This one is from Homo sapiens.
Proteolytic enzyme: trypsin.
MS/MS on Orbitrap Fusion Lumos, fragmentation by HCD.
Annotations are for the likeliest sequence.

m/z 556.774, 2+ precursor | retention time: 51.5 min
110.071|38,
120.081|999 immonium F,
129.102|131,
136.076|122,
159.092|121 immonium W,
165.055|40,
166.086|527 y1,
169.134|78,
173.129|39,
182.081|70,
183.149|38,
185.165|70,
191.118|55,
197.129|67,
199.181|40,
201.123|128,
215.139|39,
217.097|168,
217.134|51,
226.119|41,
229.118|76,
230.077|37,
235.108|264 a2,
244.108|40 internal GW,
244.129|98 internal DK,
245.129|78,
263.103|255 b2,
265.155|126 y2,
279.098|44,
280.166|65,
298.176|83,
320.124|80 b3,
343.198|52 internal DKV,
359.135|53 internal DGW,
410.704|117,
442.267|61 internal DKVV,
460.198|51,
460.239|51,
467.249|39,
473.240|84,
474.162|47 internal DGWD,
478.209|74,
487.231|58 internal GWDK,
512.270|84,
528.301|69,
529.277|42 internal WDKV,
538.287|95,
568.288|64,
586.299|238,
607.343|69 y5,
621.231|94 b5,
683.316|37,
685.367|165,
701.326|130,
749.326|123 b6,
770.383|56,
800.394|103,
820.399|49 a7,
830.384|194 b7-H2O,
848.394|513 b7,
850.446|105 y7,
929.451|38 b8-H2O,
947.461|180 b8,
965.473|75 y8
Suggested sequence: FDGWDKVVF
Reliability: high
Alternative assignments: n/a
Modified residues: none
Calculated monoisotopic mass: 1111.5338 Da
Matched intensity: 58%
Protein's organism: Homo sapiens
Peptide ends: one end was not made by the enzyme
Order taken from the database: none